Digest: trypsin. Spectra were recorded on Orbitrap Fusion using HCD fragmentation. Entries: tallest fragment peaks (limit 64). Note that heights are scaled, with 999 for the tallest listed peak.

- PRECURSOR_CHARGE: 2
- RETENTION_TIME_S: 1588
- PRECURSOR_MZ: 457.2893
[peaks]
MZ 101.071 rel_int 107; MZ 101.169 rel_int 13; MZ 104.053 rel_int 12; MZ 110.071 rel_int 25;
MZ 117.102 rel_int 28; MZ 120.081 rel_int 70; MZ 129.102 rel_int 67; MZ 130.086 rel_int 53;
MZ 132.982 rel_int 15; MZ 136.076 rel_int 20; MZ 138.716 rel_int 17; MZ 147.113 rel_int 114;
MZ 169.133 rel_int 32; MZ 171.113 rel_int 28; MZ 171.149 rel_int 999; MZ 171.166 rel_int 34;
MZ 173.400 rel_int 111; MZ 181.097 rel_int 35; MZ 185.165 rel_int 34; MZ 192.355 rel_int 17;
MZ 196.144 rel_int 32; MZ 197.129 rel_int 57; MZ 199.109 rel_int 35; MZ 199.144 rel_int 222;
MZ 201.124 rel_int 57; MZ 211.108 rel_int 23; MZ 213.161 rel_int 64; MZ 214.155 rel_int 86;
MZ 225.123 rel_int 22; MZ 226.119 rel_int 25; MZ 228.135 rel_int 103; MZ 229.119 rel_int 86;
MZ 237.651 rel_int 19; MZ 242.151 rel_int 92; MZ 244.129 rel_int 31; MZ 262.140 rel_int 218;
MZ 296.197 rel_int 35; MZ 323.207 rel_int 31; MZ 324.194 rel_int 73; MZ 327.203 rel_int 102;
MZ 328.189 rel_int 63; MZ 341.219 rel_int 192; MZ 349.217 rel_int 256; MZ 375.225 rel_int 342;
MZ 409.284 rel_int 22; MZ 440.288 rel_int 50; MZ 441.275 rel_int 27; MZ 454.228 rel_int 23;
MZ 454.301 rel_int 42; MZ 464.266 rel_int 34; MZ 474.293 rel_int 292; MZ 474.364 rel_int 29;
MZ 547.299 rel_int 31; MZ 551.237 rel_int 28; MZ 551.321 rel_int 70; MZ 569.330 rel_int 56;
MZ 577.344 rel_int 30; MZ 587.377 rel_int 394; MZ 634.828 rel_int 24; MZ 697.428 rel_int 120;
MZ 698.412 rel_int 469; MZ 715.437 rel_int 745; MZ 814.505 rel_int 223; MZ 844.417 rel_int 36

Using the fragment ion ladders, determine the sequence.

The precursor m/z of 457.2893 at charge 2+ translates to a neutral mass of 912.564 Da.

For the y series, read from the C-terminus and start from water plus a proton (19.018):
y1 147.113: +128.095 = K
y2 262.140: +115.027 = D
y3 375.225: +113.085 = L/I
y4 474.293: +99.068 = V
y5 587.377: +113.084 = L/I
y6 715.437: +128.060 = Q
y7 814.505: +99.068 = V
Taking the last y ion from MH+ leaves 99.07 = V

b series | from N-terminus | start H+ (1.007):
b2 199.144: +198.137 = a mass that would fit V + V
b3 327.203: +128.059 = Q
b4 440.288: +113.085 = L/I

Answer: the peptide is VVQIVLDK, with calculated mass 912.564 Da. The masses do not tell L from I, so that choice is not read from the ladders.

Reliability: very strong, 99%
Matched peaks:
171.149 → a2
715.437 → y6
698.412 → y6-NH3
587.377 → y5
375.225 → y3
474.293 → y4
349.217 → y6-H2O++
814.505 → y7
199.144 → b2
262.140 → y2
341.219 → int. VQI
697.428 → y6-H2O
147.113 → y1
101.071 → imm. Q
228.135 → int. VQ
327.203 → b3
242.151 → int. QI
214.155 → int. QI-CO
229.119 → int. LD
129.102 → y1-H2O
213.161 → int. IV
328.189 → int. VLD
201.124 → int. LD-CO
130.086 → y1-NH3
440.288 → b4
454.301 → int. QIVL
185.165 → int. IV-CO
244.129 → y2-H2O
441.275 → int. IVLD
237.651 → y4++